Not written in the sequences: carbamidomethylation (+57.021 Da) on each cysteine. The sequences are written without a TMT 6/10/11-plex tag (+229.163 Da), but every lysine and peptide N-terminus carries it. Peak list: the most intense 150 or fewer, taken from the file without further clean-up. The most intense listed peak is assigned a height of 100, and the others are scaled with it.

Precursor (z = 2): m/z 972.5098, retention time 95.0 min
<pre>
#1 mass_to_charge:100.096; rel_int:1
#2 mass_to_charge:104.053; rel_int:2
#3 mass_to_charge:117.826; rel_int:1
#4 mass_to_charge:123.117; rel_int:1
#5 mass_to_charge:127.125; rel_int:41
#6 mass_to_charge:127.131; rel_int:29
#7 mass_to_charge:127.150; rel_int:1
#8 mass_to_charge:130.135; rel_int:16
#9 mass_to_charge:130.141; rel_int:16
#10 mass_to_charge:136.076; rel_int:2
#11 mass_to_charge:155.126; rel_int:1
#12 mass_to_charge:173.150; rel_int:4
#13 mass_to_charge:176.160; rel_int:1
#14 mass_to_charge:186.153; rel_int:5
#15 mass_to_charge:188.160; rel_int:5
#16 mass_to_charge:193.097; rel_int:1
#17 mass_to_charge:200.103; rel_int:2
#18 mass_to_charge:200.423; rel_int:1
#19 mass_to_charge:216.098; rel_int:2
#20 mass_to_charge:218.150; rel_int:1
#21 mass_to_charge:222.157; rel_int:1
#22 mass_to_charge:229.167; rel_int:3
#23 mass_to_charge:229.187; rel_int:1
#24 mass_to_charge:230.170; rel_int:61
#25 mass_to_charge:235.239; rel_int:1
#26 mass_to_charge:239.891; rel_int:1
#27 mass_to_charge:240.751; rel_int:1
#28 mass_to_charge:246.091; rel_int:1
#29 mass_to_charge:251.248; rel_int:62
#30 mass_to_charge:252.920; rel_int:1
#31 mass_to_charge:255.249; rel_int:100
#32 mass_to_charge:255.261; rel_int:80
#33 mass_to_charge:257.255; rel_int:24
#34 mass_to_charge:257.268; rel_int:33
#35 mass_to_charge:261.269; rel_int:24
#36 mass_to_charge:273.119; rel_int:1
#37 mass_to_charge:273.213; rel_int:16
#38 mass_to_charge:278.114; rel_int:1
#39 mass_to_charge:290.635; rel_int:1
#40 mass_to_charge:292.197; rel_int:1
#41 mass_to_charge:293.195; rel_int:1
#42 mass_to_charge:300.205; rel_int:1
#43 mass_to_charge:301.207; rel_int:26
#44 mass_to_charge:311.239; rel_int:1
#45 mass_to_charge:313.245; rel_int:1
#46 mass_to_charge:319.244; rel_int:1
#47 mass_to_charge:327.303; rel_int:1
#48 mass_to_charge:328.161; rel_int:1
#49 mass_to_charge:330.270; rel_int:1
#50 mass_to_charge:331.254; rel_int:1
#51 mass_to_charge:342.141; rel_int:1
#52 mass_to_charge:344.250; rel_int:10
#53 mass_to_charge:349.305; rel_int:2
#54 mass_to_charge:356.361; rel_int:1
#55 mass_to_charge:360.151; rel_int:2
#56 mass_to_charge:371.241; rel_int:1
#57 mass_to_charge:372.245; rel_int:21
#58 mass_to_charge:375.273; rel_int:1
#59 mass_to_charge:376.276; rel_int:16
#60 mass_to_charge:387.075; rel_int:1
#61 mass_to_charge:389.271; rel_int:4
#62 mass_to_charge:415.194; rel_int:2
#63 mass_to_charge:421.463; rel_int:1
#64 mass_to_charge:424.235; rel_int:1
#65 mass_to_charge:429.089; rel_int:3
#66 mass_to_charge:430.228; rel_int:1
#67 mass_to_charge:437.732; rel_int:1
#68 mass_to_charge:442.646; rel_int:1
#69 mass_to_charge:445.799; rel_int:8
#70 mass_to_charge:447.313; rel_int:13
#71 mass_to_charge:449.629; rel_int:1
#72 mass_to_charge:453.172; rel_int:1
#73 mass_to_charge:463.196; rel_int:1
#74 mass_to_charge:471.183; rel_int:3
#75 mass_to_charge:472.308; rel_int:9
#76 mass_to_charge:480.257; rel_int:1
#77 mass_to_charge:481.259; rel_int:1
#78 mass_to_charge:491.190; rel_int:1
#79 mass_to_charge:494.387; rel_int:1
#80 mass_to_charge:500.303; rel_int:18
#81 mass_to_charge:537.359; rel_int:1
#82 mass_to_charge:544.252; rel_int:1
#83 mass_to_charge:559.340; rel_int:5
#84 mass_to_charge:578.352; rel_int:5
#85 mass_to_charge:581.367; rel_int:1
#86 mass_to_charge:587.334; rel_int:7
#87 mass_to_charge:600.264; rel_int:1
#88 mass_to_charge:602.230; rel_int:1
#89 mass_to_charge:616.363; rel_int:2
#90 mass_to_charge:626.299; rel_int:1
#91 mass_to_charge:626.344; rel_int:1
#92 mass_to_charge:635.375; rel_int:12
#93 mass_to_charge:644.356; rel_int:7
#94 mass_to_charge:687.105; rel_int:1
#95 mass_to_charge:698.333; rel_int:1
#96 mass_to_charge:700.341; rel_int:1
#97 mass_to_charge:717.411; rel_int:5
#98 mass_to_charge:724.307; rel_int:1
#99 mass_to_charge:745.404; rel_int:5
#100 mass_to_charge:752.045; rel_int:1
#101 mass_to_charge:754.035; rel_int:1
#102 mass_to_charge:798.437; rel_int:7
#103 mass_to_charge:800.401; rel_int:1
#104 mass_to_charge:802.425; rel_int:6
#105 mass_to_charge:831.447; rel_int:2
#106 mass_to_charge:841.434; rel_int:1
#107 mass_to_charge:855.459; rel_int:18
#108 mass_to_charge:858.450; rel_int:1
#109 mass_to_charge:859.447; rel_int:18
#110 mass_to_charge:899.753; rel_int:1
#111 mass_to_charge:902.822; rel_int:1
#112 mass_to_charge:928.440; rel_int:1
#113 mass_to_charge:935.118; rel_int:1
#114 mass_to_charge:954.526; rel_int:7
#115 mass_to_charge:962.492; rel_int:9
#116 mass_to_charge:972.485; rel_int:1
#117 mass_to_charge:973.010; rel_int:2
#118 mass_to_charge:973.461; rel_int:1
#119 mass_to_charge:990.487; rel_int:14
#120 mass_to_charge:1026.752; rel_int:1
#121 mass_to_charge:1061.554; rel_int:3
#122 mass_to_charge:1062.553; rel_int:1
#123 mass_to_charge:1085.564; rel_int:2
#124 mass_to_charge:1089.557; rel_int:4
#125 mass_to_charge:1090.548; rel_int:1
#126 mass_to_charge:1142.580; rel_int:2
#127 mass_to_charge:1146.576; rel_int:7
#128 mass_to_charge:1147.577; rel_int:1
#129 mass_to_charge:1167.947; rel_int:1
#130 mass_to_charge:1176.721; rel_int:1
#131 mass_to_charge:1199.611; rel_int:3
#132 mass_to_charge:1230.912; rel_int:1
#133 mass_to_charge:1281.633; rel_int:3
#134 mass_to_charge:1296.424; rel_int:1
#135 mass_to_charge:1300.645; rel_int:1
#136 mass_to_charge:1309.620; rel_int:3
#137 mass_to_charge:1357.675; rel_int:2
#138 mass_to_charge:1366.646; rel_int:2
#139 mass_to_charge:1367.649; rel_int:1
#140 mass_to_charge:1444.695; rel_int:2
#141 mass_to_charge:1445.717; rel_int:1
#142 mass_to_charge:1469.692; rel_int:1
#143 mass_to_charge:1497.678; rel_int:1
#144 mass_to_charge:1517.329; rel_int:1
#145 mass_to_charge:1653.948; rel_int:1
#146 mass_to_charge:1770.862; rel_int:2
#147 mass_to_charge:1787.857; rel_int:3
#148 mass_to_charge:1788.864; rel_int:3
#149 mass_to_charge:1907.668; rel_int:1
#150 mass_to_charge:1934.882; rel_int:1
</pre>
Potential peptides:
#1 AAQSGTGGMVGYGMAK (confidence 99%)
Molecular formula: C77[13C]8H140N20[15N]2O25S2 | Explained intensity: 50% | Bonds covered: 15 of 15 | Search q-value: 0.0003 | Order not shown by the fragments: none
Peak assignments:
104.053	imm. M
127.125	reporter
127.131	reporter
130.135	reporter
130.141	reporter
136.076	imm. Y
216.098	GTG internal
230.170	tag ion
246.091	GGM internal
273.119	QSG internal
273.213	a1
278.114	GYG internal
301.207	b1
344.250	a2
372.245	b2
376.276	y1
447.313	y2
472.308	a3
500.303	b3
559.340	a4
578.352	y3
587.334	b4
616.363	a5
626.344	b5-H2O
635.375	y4
644.356	b5
717.411	a6
745.404	b6
798.437	y5
802.425	b7
831.447	a8
841.434	b8-H2O
855.459	y6
859.447	b8
954.526	y7
962.492	a9
990.487	b9
1061.554	a10
1062.553	a10 M+1
1085.564	y8
1089.557	b10
1142.580	y9
1146.576	b11
1147.577	b11 M+1
1199.611	y10
1357.675	y12

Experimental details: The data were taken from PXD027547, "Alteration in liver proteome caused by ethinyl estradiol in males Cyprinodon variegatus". Taxon: Cyprinodon variegatus. Sample conditions: run type: fraction series; material: liver; sex: male; TMT mix: 5 ethinyl estradiol 100 ng/L pools and 5 solvent control (DMSO) pools; time: 7 days exposure. The digest was prepared with trypsin. MS instrument: LTQ Orbitrap Elite.